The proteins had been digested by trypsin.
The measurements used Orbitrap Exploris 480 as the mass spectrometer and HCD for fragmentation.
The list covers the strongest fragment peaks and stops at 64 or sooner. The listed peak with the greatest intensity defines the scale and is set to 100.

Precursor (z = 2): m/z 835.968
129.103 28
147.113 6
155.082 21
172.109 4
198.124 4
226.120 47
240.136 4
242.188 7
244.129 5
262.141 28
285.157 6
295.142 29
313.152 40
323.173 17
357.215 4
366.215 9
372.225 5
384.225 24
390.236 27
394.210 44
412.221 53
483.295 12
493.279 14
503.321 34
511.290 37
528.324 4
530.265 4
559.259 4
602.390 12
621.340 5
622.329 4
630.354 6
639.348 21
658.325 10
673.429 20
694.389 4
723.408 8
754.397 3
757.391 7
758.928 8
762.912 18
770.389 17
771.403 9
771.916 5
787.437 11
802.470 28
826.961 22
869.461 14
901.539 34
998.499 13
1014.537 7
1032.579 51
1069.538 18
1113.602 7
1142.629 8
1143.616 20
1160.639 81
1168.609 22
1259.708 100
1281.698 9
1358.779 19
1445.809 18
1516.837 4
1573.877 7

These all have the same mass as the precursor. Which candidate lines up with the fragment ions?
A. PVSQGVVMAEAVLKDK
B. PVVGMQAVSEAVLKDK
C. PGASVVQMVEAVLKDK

(C)
b and y ions matched to peaks: 19 for A, 15 for B and 32 for C.

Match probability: 99%
Assignments:
m/z 147.113: y(1)
m/z 262.141: y(2)
m/z 390.236: y(3)
m/z 503.321: y(4)
m/z 602.390: y(5)
m/z 673.429: y(6)
m/z 802.470: y(7)
m/z 901.539: y(8)
m/z 1032.579: y(9)
m/z 1160.639: y(10)
m/z 1259.708: y(11)
m/z 630.354: y(11)(2+)
m/z 1358.779: y(12)
m/z 1445.809: y(13)
m/z 723.408: y(13)(2+)
m/z 1516.837: y(14)
m/z 758.928: y(14)(2+)
m/z 1573.877: y(15)
m/z 787.437: y(15)(2+)
m/z 155.082: b(2)
m/z 226.120: b(3)
m/z 313.152: b(4)
m/z 412.221: b(5)
m/z 511.290: b(6)
m/z 639.348: b(7)
m/z 770.389: b(8)
m/z 869.461: b(9)
m/z 998.499: b(10)
m/z 1069.538: b(11)
m/z 1168.609: b(12)
m/z 1281.698: b(13)
m/z 762.912: b(15)(2+)
m/z 129.103: y(1)-18
m/z 244.129: y(2)-18
m/z 372.225: y(3)-18
m/z 1142.629: y(10)-18
m/z 1143.616: y(10)-17
m/z 295.142: b(4)-18
m/z 394.210: b(5)-18
m/z 493.279: b(6)-18
m/z 621.340: b(7)-18
m/z 754.397: b(15)-17(2+)
m/z 198.124: a(3)
m/z 285.157: a(4)
m/z 384.225: a(5)
m/z 483.295: a(6)
m/z 826.961: precursor-18(2+)
m/z 242.188: int LK
m/z 357.215: int LKD